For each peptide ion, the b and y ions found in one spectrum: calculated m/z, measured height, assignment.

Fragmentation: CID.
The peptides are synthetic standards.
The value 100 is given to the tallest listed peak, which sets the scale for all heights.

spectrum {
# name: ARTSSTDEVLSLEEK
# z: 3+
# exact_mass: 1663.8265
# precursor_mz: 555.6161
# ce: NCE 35
#Product m/z  height  label
203.103  0.20  y3(2+)
228.146  1.41  b2
252.132  0.22  b5(2+)
276.155  6.16  y2
302.656  0.10  b6(2+)
329.193  0.88  b3
359.703  21.77  y6(2+)
360.170  21.77  b7(2+)
405.198  24.06  y3
409.237  10.92  y7(2+)
424.691  13.94  b8(2+)
473.758  2.68  y8(2+)
474.225  87.60  b9(2+)
503.257  3.76  b5
518.282  29.79  y4
530.767  78.37  b10(2+)
531.272  58.11  y9(2+)
574.283  24.50  b11(2+)
581.796  1.79  y10(2+)
604.305  6.28  b6
605.314  100.00  y5
625.312  0.33  y11(2+)
630.825  27.88  b12(2+)
695.346  13.28  b13(2+)
718.398  93.31  y6
719.332  38.65  b7
719.351  38.65  y13(2+)
759.868  15.10  b14(2+)
797.402  0.20  y14(2+)
817.467  11.44  y7
848.374  24.66  b8
946.509  2.65  y8
947.443  17.37  b9
1060.527  0.76  b10
1061.536  0.37  y9
}

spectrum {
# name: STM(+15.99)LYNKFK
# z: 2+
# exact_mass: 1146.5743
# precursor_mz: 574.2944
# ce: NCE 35
#Product m/z  height  label
189.087  4.93  b2
294.181  19.25  y2
336.122  11.27  b3
350.195  1.08  y5(2+)
422.276  8.66  y3
427.707  1.23  b7(2+)
449.206  26.22  b4
480.255  100.00  y7(2+)
501.242  3.07  b8(2+)
530.778  25.17  y8(2+)
536.319  26.39  y4
612.270  7.45  b5
699.382  58.84  y5
726.313  5.34  b6
812.466  49.71  y6
854.408  6.92  b7
959.502  20.19  y7
1001.476  30.22  b8
1060.550  0.19  y8
}

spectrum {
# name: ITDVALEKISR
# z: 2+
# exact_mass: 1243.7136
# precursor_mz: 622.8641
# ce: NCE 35
#Product m/z  height  label
175.119  0.39  y1
215.139  4.37  b2
262.151  9.70  y2
330.166  15.25  b3
373.232  4.26  y6(2+)
375.235  13.49  y3
408.751  8.38  y7(2+)
429.234  5.10  b4
458.285  37.06  y8(2+)
500.271  12.02  b5
503.330  29.74  y4
515.798  45.21  y9(2+)
566.322  54.79  y10(2+)
613.356  100.00  b6
632.373  27.44  y5
742.398  7.62  b7
745.457  46.14  y6
816.494  65.87  y7
870.493  3.05  b8
915.562  15.28  y8
983.577  6.43  b9
1030.589  24.45  y9
1070.609  5.98  b10
1131.637  3.61  y10
}

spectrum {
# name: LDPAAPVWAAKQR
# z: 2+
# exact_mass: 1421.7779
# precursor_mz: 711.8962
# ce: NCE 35
#Product m/z  height  label
229.118  0.31  b2
303.178  0.77  y2
326.171  0.46  b3
380.217  0.29  y6(2+)
397.208  0.98  b4
429.751  0.06  y7(2+)
431.272  0.62  y3
468.245  7.79  b5
478.277  7.29  y8(2+)
502.310  1.48  y4
513.796  5.27  y9(2+)
549.314  0.89  y10(2+)
565.298  1.47  b6
573.347  2.12  y5
597.841  100.00  y11(2+)
655.354  2.43  y12(2+)
664.366  0.71  b7
759.426  3.31  y6
850.446  0.89  b8
858.494  0.96  y7
921.483  0.88  b9
955.547  26.54  y8
992.520  0.31  b10
1026.584  2.53  y9
1097.621  0.67  y10
1120.615  0.30  b11
1194.674  1.08  y11
1248.674  0.54  b12
1309.701  0.01  y12
}

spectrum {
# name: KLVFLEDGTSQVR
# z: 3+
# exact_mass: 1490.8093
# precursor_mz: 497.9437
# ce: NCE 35
#Product m/z  height  label
171.131  1.13  b3(2+)
175.119  16.91  y1
201.627  2.44  y3(2+)
242.186  6.08  b2
244.665  1.41  b4(2+)
245.143  17.98  y4(2+)
274.187  28.47  y2
295.666  7.66  y5(2+)
301.207  6.21  b5(2+)
324.177  8.12  y6(2+)
341.255  27.93  b3
365.729  26.25  b6(2+)
381.691  10.26  y7(2+)
402.246  28.39  y3
423.242  9.66  b7(2+)
446.212  14.82  y8(2+)
451.753  19.62  b8(2+)
488.323  68.07  b4
489.278  100.00  y4
502.277  4.19  b9(2+)
502.754  4.19  y9(2+)
545.793  12.76  b10(2+)
576.288  13.70  y10(2+)
590.326  19.65  y5
601.407  84.91  b5
609.822  25.71  b11(2+)
625.822  29.35  y11(2+)
647.347  12.24  y6
659.356  32.54  b12(2+)
682.364  9.24  y12(2+)
730.450  44.73  b6
762.374  10.52  y7
845.477  14.90  b7
891.417  1.56  y8
902.498  2.91  b8
1003.546  3.00  b9
1004.501  1.70  y9
1090.578  0.44  b10
}

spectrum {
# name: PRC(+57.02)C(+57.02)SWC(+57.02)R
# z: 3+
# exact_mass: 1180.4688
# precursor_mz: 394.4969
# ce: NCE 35
#Product m/z  height  label
168.078  0.79  y2(2+)
175.119  7.14  y1
207.600  5.47  b3(2+)
254.161  25.81  b2
261.118  5.96  y3(2+)
287.615  19.76  b4(2+)
304.634  3.81  y4(2+)
331.131  23.03  b5(2+)
335.150  89.50  y2
384.649  14.34  y5(2+)
414.192  10.33  b3
424.171  23.45  b6(2+)
464.665  34.08  y6(2+)
504.186  4.26  b7(2+)
521.229  100.00  y3
542.715  36.33  y7(2+)
574.222  11.24  b4
608.261  35.55  y4
661.254  20.14  b5
768.292  2.62  y5
847.334  2.14  b6
928.322  0.41  y6
}

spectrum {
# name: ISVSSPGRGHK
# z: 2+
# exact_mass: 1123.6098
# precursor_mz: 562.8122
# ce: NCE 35
#Product m/z  height  label
201.123  1.96  b2
284.172  0.37  y2
300.192  0.70  b3
326.188  1.21  y6(2+)
341.193  1.62  y3
387.224  0.48  b4
413.220  5.92  y8(2+)
462.754  14.17  y9(2+)
474.256  2.11  b5
489.759  5.50  b10(2+)
497.294  4.69  y4
506.270  13.09  y10(2+)
554.316  100.00  y5
628.330  0.95  b7
651.369  18.12  y6
738.401  7.64  y7
784.431  3.52  b8
825.433  12.20  y8
841.453  0.52  b9
924.501  1.99  y9
978.512  10.59  b10
1011.533  1.32  y10
}

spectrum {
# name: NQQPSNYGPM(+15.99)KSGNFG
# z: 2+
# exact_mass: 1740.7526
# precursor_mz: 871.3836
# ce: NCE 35
#Product m/z  height  label
243.109  0.19  b2
337.151  3.13  y3
371.167  8.20  b3
394.172  0.62  y4
427.197  0.83  y8(2+)
468.220  2.67  b4
481.204  2.08  y5
537.240  2.38  y10(2+)
555.252  2.43  b5
594.261  2.33  y11(2+)
609.299  4.52  y6
631.285  2.02  b11(2+)
669.295  2.95  b6
686.304  6.70  y13(2+)
703.312  3.49  b13(2+)
750.333  8.07  y14(2+)
756.334  3.46  y7
760.333  14.14  b14(2+)
814.362  11.19  y15(2+)
832.358  9.32  b7
833.868  13.07  b15(2+)
853.387  100.00  y8
889.380  1.78  b8
910.409  12.56  y9
1073.472  4.87  y10
1133.468  1.11  b10
1187.515  2.11  y11
1261.563  3.64  b11
1274.547  1.76  y12
1348.595  0.53  b12
1371.600  30.25  y13
1405.616  0.84  b13
1499.658  1.94  y14
}

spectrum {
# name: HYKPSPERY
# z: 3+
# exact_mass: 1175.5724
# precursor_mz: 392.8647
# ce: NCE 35
#Product m/z  height  label
151.068  0.04  b2(2+)
182.081  1.79  y1
215.116  0.66  b3(2+)
234.116  0.18  y3(2+)
263.642  7.57  b4(2+)
282.642  63.33  y4(2+)
301.130  29.98  b2
307.158  18.48  b5(2+)
338.182  7.70  y2
355.685  3.24  b6(2+)
374.685  16.00  y6(2+)
420.206  3.01  b7(2+)
429.224  14.09  b3
438.732  10.93  y7(2+)
467.225  14.92  y3
498.257  18.64  b8(2+)
520.264  17.93  y8(2+)
526.277  4.38  b4
564.278  100.00  y4
613.309  6.12  b5
651.310  10.31  y5
710.362  0.16  b6
748.362  25.95  y6
839.405  0.22  b7
876.457  0.25  y7
}

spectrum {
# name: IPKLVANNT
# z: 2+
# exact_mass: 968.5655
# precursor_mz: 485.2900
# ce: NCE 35
#Product m/z  height  label
211.144  9.44  b2
234.108  10.37  y2
276.199  0.23  b5(2+)
311.718  0.65  b6(2+)
339.239  10.42  b3
348.151  8.20  y3
380.222  1.13  y7(2+)
419.188  36.91  y4
425.761  41.31  b8(2+)
428.748  100.00  y8(2+)
452.323  12.04  b4
518.257  5.19  y5
551.392  56.25  b5
622.429  25.00  b6
631.341  8.47  y6
736.472  24.62  b7
759.436  20.53  y7
850.515  12.55  b8
856.489  34.08  y8
}

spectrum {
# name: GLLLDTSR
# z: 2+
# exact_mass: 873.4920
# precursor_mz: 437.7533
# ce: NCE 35
#Product m/z  height  label
171.113  19.19  b2
175.119  1.53  y1
262.151  5.50  y2
284.197  55.03  b3
296.158  0.37  y5(2+)
352.701  65.62  y6(2+)
363.199  13.21  y3
397.281  44.21  b4
409.243  1.90  y7(2+)
478.226  90.38  y4
512.308  8.87  b5
591.310  100.00  y5
613.356  4.33  b6
700.388  1.67  b7
704.394  59.03  y6
}

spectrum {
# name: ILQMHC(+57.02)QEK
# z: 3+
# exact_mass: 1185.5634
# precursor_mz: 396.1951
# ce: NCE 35
#Product m/z  height  label
138.581  0.03  y2(2+)
147.113  0.68  y1
202.611  0.08  y3(2+)
227.175  11.37  b2
276.155  0.38  y2
282.626  0.22  y4(2+)
312.170  1.11  b5(2+)
351.155  2.18  y5(2+)
355.234  1.87  b3
404.214  0.24  y3
456.215  0.66  b7(2+)
486.274  0.35  b4
520.736  1.53  b8(2+)
537.247  100.00  y8(2+)
564.245  2.10  y4
623.333  0.12  b5
701.304  1.70  y5
832.344  1.09  y6
911.423  0.05  b7
960.403  0.01  y7
}